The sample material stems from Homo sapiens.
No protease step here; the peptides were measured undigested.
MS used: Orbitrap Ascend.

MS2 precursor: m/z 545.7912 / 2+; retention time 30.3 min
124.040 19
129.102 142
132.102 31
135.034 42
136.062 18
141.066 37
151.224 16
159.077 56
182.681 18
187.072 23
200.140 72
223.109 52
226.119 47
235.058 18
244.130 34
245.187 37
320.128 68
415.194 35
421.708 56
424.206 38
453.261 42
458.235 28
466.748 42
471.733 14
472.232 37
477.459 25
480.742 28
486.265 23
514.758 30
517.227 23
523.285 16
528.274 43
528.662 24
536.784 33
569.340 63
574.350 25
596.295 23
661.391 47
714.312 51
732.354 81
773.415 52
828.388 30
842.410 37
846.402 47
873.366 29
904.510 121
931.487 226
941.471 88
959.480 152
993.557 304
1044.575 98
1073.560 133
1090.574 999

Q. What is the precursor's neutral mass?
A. 1089.568 Da, from (m/z − 1.00728) × 2.

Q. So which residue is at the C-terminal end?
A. The residue is leucine or isoleucine (L/I).

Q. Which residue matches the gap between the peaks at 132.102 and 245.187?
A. The interval measures 113.085 and matches leucine or isoleucine (L/I), residue mass 113.084.

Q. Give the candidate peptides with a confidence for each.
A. GEDKSSKNLL
P(correct): 0.99

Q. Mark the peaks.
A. 1090.57 parent | 931.49 a9 | 959.48 b9 | 904.51 y8 | 941.47 b9-H2O | 732.35 b7 | 159.08 a2 | 661.39 y6 | 846.40 b8 | 245.19 y2 | 415.19 b8-NH3++ | 536.78 parent-H2O++ | 132.10 y1 | 828.39 b8-H2O | 187.07 b2 | 517.23 b5 | 471.73 b9-NH3++

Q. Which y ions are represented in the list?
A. y1, y2, y6 and y8.